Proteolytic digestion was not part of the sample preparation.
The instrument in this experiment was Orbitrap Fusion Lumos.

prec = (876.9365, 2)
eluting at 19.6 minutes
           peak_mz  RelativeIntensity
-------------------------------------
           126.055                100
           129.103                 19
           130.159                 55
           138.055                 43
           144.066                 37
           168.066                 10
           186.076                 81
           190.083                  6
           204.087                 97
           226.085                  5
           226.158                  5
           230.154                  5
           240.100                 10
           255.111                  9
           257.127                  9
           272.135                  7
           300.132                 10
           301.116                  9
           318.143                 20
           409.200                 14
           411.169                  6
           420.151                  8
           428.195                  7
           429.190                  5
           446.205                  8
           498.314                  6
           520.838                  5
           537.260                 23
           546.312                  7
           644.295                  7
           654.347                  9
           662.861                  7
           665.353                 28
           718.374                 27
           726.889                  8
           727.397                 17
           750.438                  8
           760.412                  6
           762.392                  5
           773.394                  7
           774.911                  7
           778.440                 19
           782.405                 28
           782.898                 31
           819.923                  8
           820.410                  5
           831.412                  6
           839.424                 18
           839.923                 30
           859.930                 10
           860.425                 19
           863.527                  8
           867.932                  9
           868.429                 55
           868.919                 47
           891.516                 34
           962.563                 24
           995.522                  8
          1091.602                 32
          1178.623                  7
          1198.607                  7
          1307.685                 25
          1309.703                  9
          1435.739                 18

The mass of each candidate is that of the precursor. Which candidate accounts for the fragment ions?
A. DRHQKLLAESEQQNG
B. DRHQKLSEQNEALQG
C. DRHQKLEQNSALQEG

A, namely DRHQKLLAESEQQNG. Counting the matched b and y ions gives 19 for A, 6 for B and 7 for C.

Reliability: 99%
Ions assigned: parent-NH3²⁺ at 868.429; b7 at 891.516; b9 at 1091.602; b14²⁺ iso1 at 839.923; b5 at 665.353; b13²⁺ at 782.405; b12²⁺ at 718.374; b11 at 1307.685; b8 at 962.563; b4 at 537.260; y3 at 318.143; b6 at 778.440; b14²⁺ at 839.424; b12 at 1435.739; b3 at 409.200; y3-H2O at 300.132; b11²⁺ at 654.347; y3-NH3 at 301.116; b2-NH3 at 255.111; parent-H2O²⁺ at 867.932; a7 at 863.527; a6 at 750.438; y4 at 446.205; y11-H2O at 1198.607; y4-H2O at 428.195; b2 at 272.135; b10 at 1178.623; b9²⁺ at 546.312; b13-H2O²⁺ at 773.394; y2 at 190.083